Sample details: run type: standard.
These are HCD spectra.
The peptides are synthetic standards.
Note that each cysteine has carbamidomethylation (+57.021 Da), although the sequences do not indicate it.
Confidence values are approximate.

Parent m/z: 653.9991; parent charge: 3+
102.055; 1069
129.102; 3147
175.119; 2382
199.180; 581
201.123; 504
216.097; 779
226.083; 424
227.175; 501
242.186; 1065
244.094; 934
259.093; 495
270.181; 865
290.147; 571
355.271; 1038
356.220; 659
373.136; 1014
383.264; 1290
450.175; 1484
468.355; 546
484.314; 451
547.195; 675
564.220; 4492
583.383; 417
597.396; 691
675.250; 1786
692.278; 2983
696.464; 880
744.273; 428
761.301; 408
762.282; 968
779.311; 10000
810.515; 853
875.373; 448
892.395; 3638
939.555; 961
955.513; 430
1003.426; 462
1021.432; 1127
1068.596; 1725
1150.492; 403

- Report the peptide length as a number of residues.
  It has 16 residues.

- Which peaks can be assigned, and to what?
  175.12 y1 +R; 290.15 y2 +D; 450.18 y3 +C; 564.22 y4 +N; 692.28 y5 +Q; 779.31 y6 +S; 892.40 y7 +L; 1021.43 y8 +E; 242.19 b2 +IK; 355.27 b3 +L; 468.36 b4 +I; 597.40 b5 +E; 696.46 b6 +V; 810.52 b7 +N; 939.56 b8 +E; 1068.60 b9 +E; 547.20 y4-NH3; 675.25 y5-NH3; 761.30 y6-H2O; 762.28 y6-NH3; 875.37 y7-NH3; 1003.43 y8-H2O; 199.18 int LI-CO; 201.12 int LS; 216.10 int SQ; 226.08 int NE-H2O; 227.18 int LI; 244.09 int NE; 259.09 int EE; 356.22 int LIE; 373.14 int NEE; 484.31 int KLIE; 102.06 Imm-E

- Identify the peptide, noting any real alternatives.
  IKLIEVNEELSQNCDR (confidence 98%)

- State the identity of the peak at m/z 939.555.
  m/z 939.555 is assigned as b8, that is, the first 8 residues (IKLIEVNE), charge 1+.

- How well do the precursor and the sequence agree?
  The calculated m/z equals 653.9983; accordingly, the error equals +1.2 ppm.